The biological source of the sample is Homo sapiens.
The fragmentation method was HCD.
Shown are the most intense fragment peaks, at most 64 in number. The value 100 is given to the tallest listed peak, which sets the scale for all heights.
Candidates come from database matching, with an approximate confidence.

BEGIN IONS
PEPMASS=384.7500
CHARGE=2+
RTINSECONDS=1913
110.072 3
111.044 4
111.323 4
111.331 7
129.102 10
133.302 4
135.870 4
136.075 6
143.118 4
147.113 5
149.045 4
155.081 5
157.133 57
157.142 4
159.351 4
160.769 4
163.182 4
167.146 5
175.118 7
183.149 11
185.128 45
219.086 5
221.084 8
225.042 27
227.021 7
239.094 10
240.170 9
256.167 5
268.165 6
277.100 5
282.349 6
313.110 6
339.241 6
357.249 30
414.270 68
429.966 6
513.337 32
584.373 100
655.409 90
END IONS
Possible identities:
* IAAVGPIK, 99%
PTMs: none
Elemental formula: C36H65N9O9
Mass error: -6.6 ppm
Share of listed intensity explained: 72%
Bonds covered: 6 of 7
From protein: Mitochondrial-processing peptidase subunit beta (PMPCB, O75439)
Position in protein: 465-472
Species: Homo sapiens
What each peak is:
mz,ion
129.10,y1-H2O+
147.11,y1+
155.08,int(GP)
157.13,a2+
185.13,b2+
256.17,b3+
268.17,int(GPI)
357.25,y3+
414.27,y4+
513.34,y5+
584.37,y6+
655.41,y7+